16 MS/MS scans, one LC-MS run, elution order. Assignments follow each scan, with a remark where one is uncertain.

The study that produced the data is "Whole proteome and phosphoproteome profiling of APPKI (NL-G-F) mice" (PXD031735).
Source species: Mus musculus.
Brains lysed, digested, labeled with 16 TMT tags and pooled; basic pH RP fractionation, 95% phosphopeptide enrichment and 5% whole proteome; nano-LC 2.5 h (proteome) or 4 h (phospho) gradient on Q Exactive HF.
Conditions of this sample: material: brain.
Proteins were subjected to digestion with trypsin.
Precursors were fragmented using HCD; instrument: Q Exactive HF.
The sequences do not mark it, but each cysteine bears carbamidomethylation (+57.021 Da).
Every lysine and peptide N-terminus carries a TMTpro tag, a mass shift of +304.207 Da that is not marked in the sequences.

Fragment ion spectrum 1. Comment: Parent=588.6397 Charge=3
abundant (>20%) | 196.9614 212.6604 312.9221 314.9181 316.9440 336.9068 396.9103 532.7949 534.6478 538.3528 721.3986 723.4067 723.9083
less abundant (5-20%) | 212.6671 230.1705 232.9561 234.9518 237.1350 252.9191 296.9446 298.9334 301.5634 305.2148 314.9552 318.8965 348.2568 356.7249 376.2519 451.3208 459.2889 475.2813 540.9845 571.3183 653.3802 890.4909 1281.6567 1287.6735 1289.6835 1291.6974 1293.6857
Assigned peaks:
y1: 451.3208
y2: 538.3528
y3: 653.3802
b1: 376.2519
y6-H3PO4: 890.4909
b2-CH4SO: 459.2889
a1: 348.2568
cleaved tag: 305.2148
Shortlist:
- AM(+15.99)PRPAS(+79.97)DSK (confidence 0.90)
PTMs: oxidation on M2 and phosphorylation on S7
Calculated mass: 1762.8934 Da
Precursor mass error: +2.2 ppm
Measured neutral mass: 1762.897 Da

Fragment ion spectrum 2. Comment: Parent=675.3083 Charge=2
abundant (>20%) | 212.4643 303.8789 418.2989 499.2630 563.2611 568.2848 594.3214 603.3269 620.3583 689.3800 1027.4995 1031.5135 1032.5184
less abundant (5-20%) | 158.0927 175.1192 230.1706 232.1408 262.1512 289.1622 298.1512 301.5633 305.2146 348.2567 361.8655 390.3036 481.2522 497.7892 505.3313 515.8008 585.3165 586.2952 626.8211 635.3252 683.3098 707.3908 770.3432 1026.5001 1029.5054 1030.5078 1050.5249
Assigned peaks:
y1: 175.1192
y2: 232.1408
y5: 563.2611
b1: 418.2989
b2: 505.3313
b3: 620.3583
y1-NH3: 158.0927
y5-CH4SO: 499.2630
b4-H3PO4: 689.3800
a1: 390.3036
cleaved tag: 305.2146
Shortlist:
- LSDS(+79.97)PSM(+15.99)GR (confidence 0.95)
PTMs: phosphorylation on S4 and oxidation on M7
Calculated mass: 1348.6019 Da
Precursor mass error: +0.1 ppm
Measured neutral mass: 1348.602 Da

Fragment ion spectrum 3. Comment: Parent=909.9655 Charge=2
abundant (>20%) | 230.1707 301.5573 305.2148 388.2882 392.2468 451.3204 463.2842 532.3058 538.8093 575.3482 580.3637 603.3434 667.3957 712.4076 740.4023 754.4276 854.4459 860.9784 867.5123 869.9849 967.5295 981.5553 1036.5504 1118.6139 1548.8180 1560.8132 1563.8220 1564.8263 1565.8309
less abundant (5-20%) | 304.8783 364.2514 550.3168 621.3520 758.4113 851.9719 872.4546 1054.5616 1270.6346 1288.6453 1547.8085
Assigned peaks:
y1: 451.3204
y2: 580.3637
y3: 667.3957
y4: 754.4276
y5: 867.5123
y6: 981.5553
y7: 1118.6139
b1: 392.2468
b2: 463.2842
b3-H3PO4: 532.3058
b4-H3PO4: 603.3434
b5-H3PO4: 740.4023
b6-H3PO4: 854.4459
b7-H3PO4: 967.5295
b8-H3PO4: 1054.5616
b10-H3PO4: 1270.6346
a1: 364.2514
p-H3PO4^2+: 860.9784
cleaved tag: 305.2148
Shortlist:
- SAS(+79.97)AHNLSSEK (confidence 0.99)
PTMs: phosphorylation on S3
Calculated mass: 1817.9170 Da
Precursor mass error: -0.3 ppm
Measured neutral mass: 1817.916 Da

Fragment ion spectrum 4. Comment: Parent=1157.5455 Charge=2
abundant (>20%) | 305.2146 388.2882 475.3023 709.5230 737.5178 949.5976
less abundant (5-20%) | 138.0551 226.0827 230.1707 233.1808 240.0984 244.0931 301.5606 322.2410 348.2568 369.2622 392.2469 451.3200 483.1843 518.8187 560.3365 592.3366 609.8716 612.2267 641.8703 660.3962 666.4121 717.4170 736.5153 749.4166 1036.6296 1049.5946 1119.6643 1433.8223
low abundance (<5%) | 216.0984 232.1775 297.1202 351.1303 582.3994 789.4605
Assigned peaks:
b1: 737.5178
b3: 949.5976
b4: 1036.6296
b8^2+: 749.4166
b5-CH4SO: 1119.6643
b8-CH4SO: 1433.8223
a1: 709.5230
cleaved tag: 305.2146
Shortlist:
- KPDSM(+15.99)VTNSS(+79.97)TENEA (confidence 0.35)
- KPDSM(+15.99)VTNS(+79.97)STENEA (confidence 0.30)
- KPDSM(+15.99)VTNSST(+79.97)ENEA (confidence 0.20)
Measured neutral mass: 2313.076 Da

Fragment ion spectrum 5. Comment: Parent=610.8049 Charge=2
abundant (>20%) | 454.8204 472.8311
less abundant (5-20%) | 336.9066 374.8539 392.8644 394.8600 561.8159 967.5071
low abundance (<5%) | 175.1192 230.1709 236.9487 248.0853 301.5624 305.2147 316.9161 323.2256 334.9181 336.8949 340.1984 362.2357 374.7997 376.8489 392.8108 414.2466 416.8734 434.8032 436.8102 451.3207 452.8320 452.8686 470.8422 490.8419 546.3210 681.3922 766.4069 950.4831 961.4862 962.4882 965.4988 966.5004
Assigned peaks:
y1: 175.1192
b1: 362.2357
b3: 546.3210
b5: 766.4069
y4-H3PO4: 414.2466
p-H3PO4^2+: 561.8159
cleaved tag: 305.2147
Shortlist:
- GPSYGLS(+79.97)R (confidence 0.90)
PTMs: phosphorylation on S7
Calculated mass: 1219.5923 Da
Precursor mass error: +2.4 ppm
Measured neutral mass: 1219.595 Da

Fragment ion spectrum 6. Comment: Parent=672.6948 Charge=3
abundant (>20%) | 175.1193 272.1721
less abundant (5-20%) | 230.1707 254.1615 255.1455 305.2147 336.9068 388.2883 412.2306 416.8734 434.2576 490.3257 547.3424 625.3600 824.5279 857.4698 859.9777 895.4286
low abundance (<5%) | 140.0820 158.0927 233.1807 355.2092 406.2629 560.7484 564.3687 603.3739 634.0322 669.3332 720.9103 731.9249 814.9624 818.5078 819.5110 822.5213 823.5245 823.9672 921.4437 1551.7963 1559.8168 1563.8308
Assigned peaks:
y1: 175.1193
y2: 272.1721
b1: 434.2576
b2: 547.3424
b3^2+: 490.3257
b5^2+: 603.3739
b7^2+: 731.9249
y1-NH3: 158.0927
y2-H2O: 254.1615
y2-NH3: 255.1455
y3-H3PO4: 355.2092
b9-H3PO4^2+: 823.9672
a1: 406.2629
cleaved tag: 305.2147
Shortlist:
- ELKPEQETT(+79.97)PR (confidence 0.98)
PTMs: phosphorylation on T9
Calculated mass: 2015.0586 Da
Precursor mass error: +2.0 ppm
Measured neutral mass: 2015.063 Da

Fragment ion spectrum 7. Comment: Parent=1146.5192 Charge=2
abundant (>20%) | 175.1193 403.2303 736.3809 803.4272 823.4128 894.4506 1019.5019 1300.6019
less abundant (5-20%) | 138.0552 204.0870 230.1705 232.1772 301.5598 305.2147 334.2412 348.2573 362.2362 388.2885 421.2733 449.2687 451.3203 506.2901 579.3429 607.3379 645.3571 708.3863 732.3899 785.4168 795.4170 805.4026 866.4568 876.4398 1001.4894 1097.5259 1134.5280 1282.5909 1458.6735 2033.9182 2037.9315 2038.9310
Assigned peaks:
y1: 175.1193
y3: 403.2303
y5: 645.3571
y6: 732.3899
y7: 803.4272
y9: 1019.5019
y10: 1134.5280
b1: 362.2362
b2: 449.2687
b3: 506.2901
b4: 607.3379
b5: 736.3809
b6: 823.4128
b7: 894.4506
y7-H2O: 785.4168
y9-H2O: 1001.4894
y12-H3PO4: 1300.6019
y14-H3PO4: 1458.6735
b6-H2O: 805.4026
b7-H2O: 876.4398
a1: 334.2412
a2: 421.2733
a4: 579.3429
a5: 708.3863
a6: 795.4170
a7: 866.4568
p-H3PO4^2+: 1097.5259
cleaved tag: 305.2147
Shortlist:
- GSGTESAPS(+79.97)DTDASLEVER (confidence 0.99)
PTMs: phosphorylation on S9
Calculated mass: 2291.0127 Da
Precursor mass error: +4.9 ppm
Measured neutral mass: 2291.024 Da

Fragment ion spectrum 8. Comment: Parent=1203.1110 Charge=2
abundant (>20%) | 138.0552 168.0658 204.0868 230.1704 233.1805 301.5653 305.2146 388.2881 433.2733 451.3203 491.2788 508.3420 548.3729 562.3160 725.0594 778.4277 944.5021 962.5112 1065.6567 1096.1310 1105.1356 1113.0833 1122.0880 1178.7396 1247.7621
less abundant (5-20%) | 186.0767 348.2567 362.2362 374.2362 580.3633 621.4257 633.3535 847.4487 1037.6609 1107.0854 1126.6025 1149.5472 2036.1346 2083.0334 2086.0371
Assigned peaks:
y1: 451.3203
y2: 580.3633
b1: 362.2362
b2: 491.2788
b3: 562.3160
b4: 633.3535
b5: 1065.6567
b6: 1178.7396
y4-H3PO4: 778.4277
y6-H3PO4: 962.5112
b7-H3PO4: 1247.7621
a5: 1037.6609
cleaved tag: 305.2146
Shortlist:
- GEAAKLS(+79.97)PSS(+79.97)EEK (confidence 0.80)
- GEAAKLS(+79.97)PS(+79.97)SEEK (confidence 0.15)
Measured neutral mass: 2404.207 Da

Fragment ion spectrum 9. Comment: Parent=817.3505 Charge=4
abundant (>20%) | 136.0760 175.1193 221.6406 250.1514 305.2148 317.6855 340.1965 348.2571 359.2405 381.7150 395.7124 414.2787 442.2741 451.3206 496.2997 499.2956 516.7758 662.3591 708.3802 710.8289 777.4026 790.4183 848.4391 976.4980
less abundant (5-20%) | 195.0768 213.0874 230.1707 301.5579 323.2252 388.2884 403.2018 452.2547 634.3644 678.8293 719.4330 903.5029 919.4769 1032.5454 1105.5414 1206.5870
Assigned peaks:
y1: 175.1193
y3: 359.2405
y4: 496.2997
y6: 708.3802
b1: 442.2741
b1^2+: 221.6406
b2: 499.2956
b2^2+: 250.1514
b3: 662.3591
b4: 790.4183
b4^2+: 395.7124
b5: 903.5029
b5^2+: 452.2547
b6: 1032.5454
b6^2+: 516.7758
y7-H3PO4: 777.4026
y8-H3PO4: 848.4391
y9-H3PO4: 919.4769
y10-H3PO4: 976.4980
y11-H3PO4: 1105.5414
y12-H3PO4: 1206.5870
b10-H3PO4^2+: 710.8289
a1: 414.2787
a3: 634.3644
internal PD: 213.0874
immonium Y: 136.0760
cleaved tag: 305.2148
Shortlist:
- HGYQLEM(+15.99)GS(+79.97)DVDTETEGAAS(+79.97)PDHALR (confidence 0.95)
PTMs: oxidation on M7, phosphorylation on S9 and phosphorylation on S20
Calculated mass: 3265.3597 Da
Precursor mass error: +4.0 ppm
Measured neutral mass: 3265.373 Da

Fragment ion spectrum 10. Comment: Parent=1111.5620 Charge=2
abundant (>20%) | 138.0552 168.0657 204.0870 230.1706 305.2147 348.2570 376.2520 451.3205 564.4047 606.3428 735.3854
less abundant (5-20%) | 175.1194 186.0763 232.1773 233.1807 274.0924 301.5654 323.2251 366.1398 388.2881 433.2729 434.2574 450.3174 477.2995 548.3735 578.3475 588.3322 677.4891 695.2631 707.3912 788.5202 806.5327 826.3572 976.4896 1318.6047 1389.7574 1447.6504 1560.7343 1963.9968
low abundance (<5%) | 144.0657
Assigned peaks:
y1: 451.3205
y2: 564.4047
y3: 677.4891
y4: 806.5327
b1: 376.2520
b2: 477.2995
b3: 606.3428
b4: 735.3854
b7: 976.4896
y4-H2O: 788.5202
y11-H3PO4: 1389.7574
b3-H2O: 588.3322
b11-H3PO4: 1318.6047
b12-H3PO4: 1447.6504
b13-H3PO4: 1560.7343
a1: 348.2570
a3: 578.3475
a4: 707.3912
cleaved tag: 305.2147
Shortlist:
- ATEEPSGTGS(+79.97)DELIK (confidence 0.55)
- ATEEPSGT(+79.97)GSDELIK (confidence 0.40)
Measured neutral mass: 2221.109 Da

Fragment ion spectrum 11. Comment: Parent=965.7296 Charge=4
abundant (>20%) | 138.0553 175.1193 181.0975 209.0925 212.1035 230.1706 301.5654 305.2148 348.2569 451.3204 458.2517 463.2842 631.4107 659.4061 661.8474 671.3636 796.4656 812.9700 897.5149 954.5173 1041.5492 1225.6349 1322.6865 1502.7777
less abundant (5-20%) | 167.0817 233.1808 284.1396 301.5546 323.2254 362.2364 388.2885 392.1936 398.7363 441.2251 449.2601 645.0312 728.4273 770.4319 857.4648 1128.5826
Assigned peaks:
y1: 175.1193
y3: 458.2517
y6: 671.3636
y7: 770.4319
y8: 857.4648
y9: 954.5173
y10: 1041.5492
y11: 1128.5826
y12: 1225.6349
y13: 1322.6865
y13^2+: 661.8474
b1: 362.2364
b2: 463.2842
b4: 659.4061
b5: 796.4656
b5^2+: 398.7363
b6: 897.5149
b6^2+: 449.2601
y3-NH3: 441.2251
y15-H3PO4: 1502.7777
b10-H3PO4^2+: 812.9700
a4: 631.4107
internal PN: 212.1035
internal PW: 284.1396
cleaved tag: 305.2148
Shortlist:
- GTPVHTPKES(+79.97)PAGTPNPT(+79.97)PPSSPSVGGVPWR (confidence 0.65)
- GTPVHTPKES(+79.97)PAGT(+79.97)PNPTPPSSPSVGGVPWR (confidence 0.30)
Measured neutral mass: 3858.889 Da

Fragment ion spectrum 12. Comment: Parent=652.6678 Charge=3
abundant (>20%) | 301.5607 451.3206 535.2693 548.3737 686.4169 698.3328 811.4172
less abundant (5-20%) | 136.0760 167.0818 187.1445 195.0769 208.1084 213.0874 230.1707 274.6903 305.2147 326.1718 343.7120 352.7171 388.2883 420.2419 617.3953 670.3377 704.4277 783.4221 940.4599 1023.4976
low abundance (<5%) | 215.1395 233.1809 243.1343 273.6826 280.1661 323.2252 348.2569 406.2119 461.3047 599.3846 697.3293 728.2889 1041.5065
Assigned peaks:
y1: 451.3206
y2: 548.3737
y2^2+: 274.6903
b1: 420.2419
b2: 535.2693
b3: 698.3328
b4: 811.4172
b5: 940.4599
b6: 1041.5065
y3-H3PO4: 617.3953
y4-H3PO4: 704.4277
y4-H3PO4^2+: 352.7171
b6-H2O: 1023.4976
a3: 670.3377
a4: 783.4221
internal TL-CO: 187.1445
internal TL: 215.1395
internal LE: 243.1343
immonium Y: 136.0760
cleaved tag: 305.2147
Shortlist:
- DDYLETLSS(+79.97)PK (confidence 0.85)
- DDYLETLS(+79.97)SPK (confidence 0.10)
PTMs: phosphorylation on S9
Calculated mass: 1954.9786 Da
Precursor mass error: +1.5 ppm
Measured neutral mass: 1954.982 Da

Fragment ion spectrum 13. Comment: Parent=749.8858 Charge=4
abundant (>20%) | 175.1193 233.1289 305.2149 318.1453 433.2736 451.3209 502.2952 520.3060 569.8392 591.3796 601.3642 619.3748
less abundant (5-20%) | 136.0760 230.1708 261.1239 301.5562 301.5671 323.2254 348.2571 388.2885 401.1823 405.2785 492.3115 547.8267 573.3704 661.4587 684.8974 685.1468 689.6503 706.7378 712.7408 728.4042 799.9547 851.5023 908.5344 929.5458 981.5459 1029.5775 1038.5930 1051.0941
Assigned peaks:
y1: 175.1193
b1: 433.2736
b2: 520.3060
b3: 619.3748
y10-H3PO4^2+: 569.8392
b2-H2O: 502.2952
b3-H2O: 601.3642
a1: 405.2785
a2: 492.3115
a3: 591.3796
internal PY-CO: 233.1289
internal PY: 261.1239
internal PYG: 318.1453
immonium Y: 136.0760
cleaved tag: 305.2149
Shortlist:
- QSVPYGM(+15.99)AAVIRS(+79.97)PLRTSINS(+79.97)LR (confidence 0.15)
- QSVPYGM(+15.99)AAVIRS(+79.97)PLRTS(+79.97)INSLR (confidence 0.15)
- QSVPYGM(+15.99)AAVIRS(+79.97)PLRT(+79.97)SINSLR (confidence 0.10)
- another sequence or form (confidence 0.60)
Measured neutral mass: 2995.514 Da

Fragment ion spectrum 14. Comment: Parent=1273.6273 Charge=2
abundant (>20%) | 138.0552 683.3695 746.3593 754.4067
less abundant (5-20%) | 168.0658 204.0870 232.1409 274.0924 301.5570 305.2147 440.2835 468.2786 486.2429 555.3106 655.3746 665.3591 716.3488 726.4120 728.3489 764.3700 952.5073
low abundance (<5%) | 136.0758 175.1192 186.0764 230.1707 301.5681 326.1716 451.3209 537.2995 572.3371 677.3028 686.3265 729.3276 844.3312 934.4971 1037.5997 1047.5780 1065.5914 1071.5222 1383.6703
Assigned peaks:
y1: 175.1192
y2: 232.1409
y8: 844.3312
b1: 468.2786
b2: 555.3106
b3: 683.3695
b4: 754.4067
b6: 952.5073
b7: 1065.5914
y6-H3PO4: 486.2429
y8-H3PO4: 746.3593
y11-H3PO4: 1071.5222
y15-H3PO4: 1383.6703
b2-H2O: 537.2995
b3-H2O: 665.3591
b6-H2O: 934.4971
b7-H2O: 1047.5780
a1: 440.2835
a3: 655.3746
a4: 726.4120
a7: 1037.5997
internal PLD: 326.1716
immonium Y: 136.0758
cleaved tag: 305.2147
Shortlist:
- YSQAPTLPSGAPLDPYGAGS(+79.97)GR (confidence 0.90)
PTMs: phosphorylation on S20
Calculated mass: 2545.2175 Da
Precursor mass error: +8.9 ppm
Measured neutral mass: 2545.240 Da

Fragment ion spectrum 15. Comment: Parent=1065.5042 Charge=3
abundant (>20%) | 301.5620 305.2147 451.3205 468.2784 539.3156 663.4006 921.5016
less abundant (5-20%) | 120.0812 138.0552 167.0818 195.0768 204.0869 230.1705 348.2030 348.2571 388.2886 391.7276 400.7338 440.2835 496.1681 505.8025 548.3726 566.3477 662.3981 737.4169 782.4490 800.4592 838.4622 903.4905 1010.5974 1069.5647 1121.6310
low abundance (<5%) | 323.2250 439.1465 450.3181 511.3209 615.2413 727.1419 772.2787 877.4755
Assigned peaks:
y1: 451.3205
y2: 566.3477
y3: 663.4006
y4: 800.4592
y4^2+: 400.7338
y6: 1010.5974
y6^2+: 505.8025
b1: 468.2784
b2: 539.3156
b4: 737.4169
b5: 838.4622
y4-H2O: 782.4490
y4-H2O^2+: 391.7276
y7-NH3: 1121.6310
b6-H3PO4: 921.5016
a1: 440.2835
a2: 511.3209
internal PLH: 348.2030
immonium F: 120.0812
cleaved tag: 305.2147
Shortlist:
- YAPTTT(+79.97)PS(+79.97)PEDGFEVQPLHPDK (confidence 0.90)
PTMs: phosphorylation on T6 and phosphorylation on S8
Calculated mass: 3193.4907 Da
Precursor mass error: +0.0 ppm
Measured neutral mass: 3193.491 Da

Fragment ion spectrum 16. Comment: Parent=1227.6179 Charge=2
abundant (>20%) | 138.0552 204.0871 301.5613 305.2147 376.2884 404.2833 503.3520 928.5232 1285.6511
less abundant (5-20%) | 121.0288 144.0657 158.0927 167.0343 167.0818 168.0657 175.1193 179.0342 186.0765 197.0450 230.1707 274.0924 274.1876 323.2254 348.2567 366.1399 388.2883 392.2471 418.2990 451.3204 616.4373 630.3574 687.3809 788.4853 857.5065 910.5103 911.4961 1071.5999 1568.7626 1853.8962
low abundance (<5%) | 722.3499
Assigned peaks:
y1: 175.1193
y2: 274.1876
y6: 630.3574
y7: 687.3809
y9: 928.5232
y14: 1285.6511
b1: 404.2833
b2: 503.3520
b3: 616.4373
b5: 788.4853
y1-NH3: 158.0927
y9-H2O: 910.5103
y9-NH3: 911.4961
y17-H3PO4: 1568.7626
y20-H3PO4: 1853.8962
b6-H3PO4: 857.5065
b8-H3PO4: 1071.5999
a1: 376.2884
cleaved tag: 305.2147
Shortlist:
- VVLGDS(+79.97)VDGGGADQLGGVAEVR (confidence 0.99)
PTMs: phosphorylation on S6
Calculated mass: 2453.2124 Da
Precursor mass error: +3.6 ppm
Measured neutral mass: 2453.221 Da